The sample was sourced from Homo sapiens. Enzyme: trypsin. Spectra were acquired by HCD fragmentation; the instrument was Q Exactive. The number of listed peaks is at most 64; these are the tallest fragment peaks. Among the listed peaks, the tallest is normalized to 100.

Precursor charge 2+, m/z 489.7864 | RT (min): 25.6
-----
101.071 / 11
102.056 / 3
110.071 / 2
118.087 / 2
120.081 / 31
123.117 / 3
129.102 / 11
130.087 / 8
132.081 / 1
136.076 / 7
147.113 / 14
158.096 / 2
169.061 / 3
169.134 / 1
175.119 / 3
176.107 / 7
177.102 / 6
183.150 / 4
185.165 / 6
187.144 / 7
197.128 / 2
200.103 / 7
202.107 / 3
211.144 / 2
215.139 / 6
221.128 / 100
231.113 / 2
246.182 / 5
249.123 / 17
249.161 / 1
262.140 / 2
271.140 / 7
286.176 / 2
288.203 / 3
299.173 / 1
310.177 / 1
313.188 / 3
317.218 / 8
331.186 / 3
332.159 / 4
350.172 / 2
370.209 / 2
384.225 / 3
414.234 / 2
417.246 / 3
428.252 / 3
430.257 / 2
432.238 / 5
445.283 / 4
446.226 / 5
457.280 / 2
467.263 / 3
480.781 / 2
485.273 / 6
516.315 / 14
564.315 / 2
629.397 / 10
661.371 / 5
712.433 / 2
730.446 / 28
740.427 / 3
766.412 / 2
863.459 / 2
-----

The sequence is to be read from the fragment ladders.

With a charge of 2+, the precursor at m/z 489.7864 amounts to 977.558 Da as a neutral molecule.

y series from the C-terminal end, starting value H2O + H+ (19.018):
y1 147.113: +128.095 = K
y2 246.182: +99.069 = V
y3 317.218: +71.036 = A
y4 445.283: +128.065 = Q
y5 516.315: +71.032 = A
y6 629.397: +113.082 = L/I
y7 730.446: +101.049 = T
Step from the last y ion to MH+: 248.12 = possibly F + T (order not shown)

b ions, from the N-terminus, starting at a proton (1.007):
b2 249.123: +248.116 = possibly F + T (order not shown)
b3 350.172: +101.049 = T

Result: {248.116}TLAQAVK, incomplete where a mass is shown. Mass does not tell L from I, so L stands for either.

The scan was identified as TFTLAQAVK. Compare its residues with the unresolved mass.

Gap 248.116 -> TF (248.116)
Calculated mass 977.555 Da; observed 977.558 Da.

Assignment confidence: very high
Fragment assignments: imm. Q = 101.071 | imm. F = 120.081 | y1-H2O+ = 129.102 | y1-NH3+ = 130.087 | y1+ = 147.113 | TL-CO internal = 187.144 | TL-H2O internal = 197.128 | AQ internal = 200.103 | TL internal = 215.139 | a2+ = 221.128 | b2-H2O+ = 231.113 | y2+ = 246.182 | b2+ = 249.123 | AQA internal = 271.140 | TLA internal = 286.176 | QAV internal = 299.173 | LAQ internal = 313.188 | y3+ = 317.218 | b3-H2O+ = 332.159 | b3+ = 350.172 | AQAV internal = 370.209 | LAQA internal = 384.225 | TLAQ internal = 414.234 | y4-NH3+ = 428.252 | y8-H2O++ = 430.257 | y4+ = 445.283 | precursor-H2O++ = 480.781 | y5+ = 516.315 | y6+ = 629.397 | y7-H2O+ = 712.433 | y7+ = 730.446